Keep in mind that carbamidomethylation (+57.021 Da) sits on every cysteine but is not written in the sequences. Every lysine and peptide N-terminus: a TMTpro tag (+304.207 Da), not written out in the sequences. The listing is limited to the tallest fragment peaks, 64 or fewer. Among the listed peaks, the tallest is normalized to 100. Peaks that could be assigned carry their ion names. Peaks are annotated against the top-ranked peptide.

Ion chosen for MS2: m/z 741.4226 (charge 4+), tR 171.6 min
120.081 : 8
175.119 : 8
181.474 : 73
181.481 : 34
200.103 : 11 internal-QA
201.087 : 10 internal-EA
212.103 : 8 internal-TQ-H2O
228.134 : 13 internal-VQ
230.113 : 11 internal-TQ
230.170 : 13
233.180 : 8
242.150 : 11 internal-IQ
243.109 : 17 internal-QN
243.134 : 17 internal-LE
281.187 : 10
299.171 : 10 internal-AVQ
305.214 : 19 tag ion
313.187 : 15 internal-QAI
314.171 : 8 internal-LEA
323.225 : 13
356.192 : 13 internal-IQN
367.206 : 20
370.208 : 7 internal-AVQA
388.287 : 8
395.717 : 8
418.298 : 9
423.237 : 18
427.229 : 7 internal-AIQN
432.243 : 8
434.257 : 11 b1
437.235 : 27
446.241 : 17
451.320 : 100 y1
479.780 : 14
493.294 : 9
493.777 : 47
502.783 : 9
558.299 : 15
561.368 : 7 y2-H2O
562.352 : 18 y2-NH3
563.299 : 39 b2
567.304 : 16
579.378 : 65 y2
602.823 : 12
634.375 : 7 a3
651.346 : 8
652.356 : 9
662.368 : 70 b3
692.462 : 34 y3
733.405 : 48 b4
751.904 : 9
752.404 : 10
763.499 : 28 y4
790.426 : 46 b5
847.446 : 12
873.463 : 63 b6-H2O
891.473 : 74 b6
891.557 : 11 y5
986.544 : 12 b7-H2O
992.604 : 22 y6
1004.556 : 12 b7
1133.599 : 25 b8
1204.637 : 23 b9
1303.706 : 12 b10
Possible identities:
1) EEVAGTLEAVQAIQNITQALQK (0.99)
Mods: only the fixed ones
Elemental formula: C117[13C]14H222N30[15N]4O42
Calculated monoisotopic mass: 2961.6632 Da
Mass error: -0.6 ppm
Explained intensity: 67%
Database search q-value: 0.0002
Taxon: Mus musculus
Precursor neutral mass: 2961.661 Da
Residues whose order the peaks leave open: Q11-I16

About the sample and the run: Species listed for the study: Homo sapiens and Mus musculus. Experimental condition: run type: fraction series; material: hippocampus; tmt channels: wild type and Crbn knockout mice (4 each); fraction: 4. Cleaved with trypsin. Mass spectrometer: Orbitrap Eclipse. Fragmentation method: HCD.